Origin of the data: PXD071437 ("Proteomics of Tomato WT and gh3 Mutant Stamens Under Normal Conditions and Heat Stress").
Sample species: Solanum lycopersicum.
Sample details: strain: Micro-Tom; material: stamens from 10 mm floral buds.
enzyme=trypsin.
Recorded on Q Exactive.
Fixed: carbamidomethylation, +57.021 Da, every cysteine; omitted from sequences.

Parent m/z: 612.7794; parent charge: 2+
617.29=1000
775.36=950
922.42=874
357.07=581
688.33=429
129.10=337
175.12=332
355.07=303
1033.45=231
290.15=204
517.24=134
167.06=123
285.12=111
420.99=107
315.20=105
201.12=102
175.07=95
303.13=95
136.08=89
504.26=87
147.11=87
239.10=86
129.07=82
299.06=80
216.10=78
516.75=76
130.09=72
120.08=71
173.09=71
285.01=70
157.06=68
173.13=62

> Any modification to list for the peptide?
No, nothing to report.

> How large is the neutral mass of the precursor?
1223.544 Da, the result of (m/z minus 1.00728) times 2.

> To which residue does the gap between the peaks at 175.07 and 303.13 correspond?
The match is glutamine (Q): gap 128.06, residue mass 128.06.

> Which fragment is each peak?
  175.12 y1
  290.15 y2
  617.29 y5
  688.33 y6
  775.36 y7
  922.42 y8
  175.07 b2
  303.13 b3
  1033.45 y9-NH3
  516.75 y9-H2O²⁺
  157.06 b2-H2O
  285.12 b3-H2O
  216.10 internal SQ
  120.08 immonium F

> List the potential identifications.
SSQFSAPTEDR, probability 99%